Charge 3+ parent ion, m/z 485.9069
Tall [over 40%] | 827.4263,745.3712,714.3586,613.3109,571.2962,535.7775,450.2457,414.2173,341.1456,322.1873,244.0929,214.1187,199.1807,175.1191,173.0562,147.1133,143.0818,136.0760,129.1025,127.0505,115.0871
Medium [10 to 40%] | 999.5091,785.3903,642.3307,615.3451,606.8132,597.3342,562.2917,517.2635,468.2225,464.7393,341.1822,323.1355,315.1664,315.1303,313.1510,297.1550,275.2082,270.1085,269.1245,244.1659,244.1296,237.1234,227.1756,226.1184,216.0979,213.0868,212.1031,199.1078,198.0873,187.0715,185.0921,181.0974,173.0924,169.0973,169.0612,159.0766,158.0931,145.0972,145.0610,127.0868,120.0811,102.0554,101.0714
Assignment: GDAAAAATPDQPDKK
Probability correct: 99%
Alternative assignments: none
Elemental formula: C60H98N18O24 | Precursor mass error: -0.9 ppm | Intensity explained: 44% | Bonds covered: 10 of 14 | Neutral mass: 1454.699 Da
Interpreted peaks:
- 101.0714: immonium Q
- 129.1025: y1-18
- 145.0610: a2
- 147.1133: y1
- 173.0562: b2
- 214.1187: internal AAA
- 216.0979: a3
- 226.1184: internal AAT-18
- 244.0929: b3
- 244.1296: internal AAT
- 275.2082: y2
- 315.1303: b4
- 315.1664: internal AAAT
- 341.1456: internal PDQ
- 341.1822: internal PDK
- 414.2173: y7^2+
- 464.7393: y8^2+
- 535.7775: y10^2+
- 562.2917: y11-18^2+
- 571.2962: y11^2+
- 597.3342: y5-18
- 606.8132: y12^2+
- 615.3451: y5
- 642.3307: y13^2+
- 827.4263: y7
- 999.5091: y9
Looks chimeric with: EGATYQFR (2+), giving y1 175.1191, b2 187.0715, y2 322.1873, y3 450.2457, y4 613.3109, y5 714.3586, y6 785.3903

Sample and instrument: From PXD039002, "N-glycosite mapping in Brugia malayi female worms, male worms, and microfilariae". Organism: Brugia malayi. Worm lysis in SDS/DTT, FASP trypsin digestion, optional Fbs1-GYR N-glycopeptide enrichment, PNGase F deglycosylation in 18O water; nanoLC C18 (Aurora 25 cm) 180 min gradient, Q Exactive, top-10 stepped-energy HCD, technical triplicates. The sample: material: whole worms; time: adult male; treatment: PNGase F deglycosylation in 18O water; extract: total tryptic peptides (no enrichment). Digestion was done with trypsin. MS used: Q Exactive.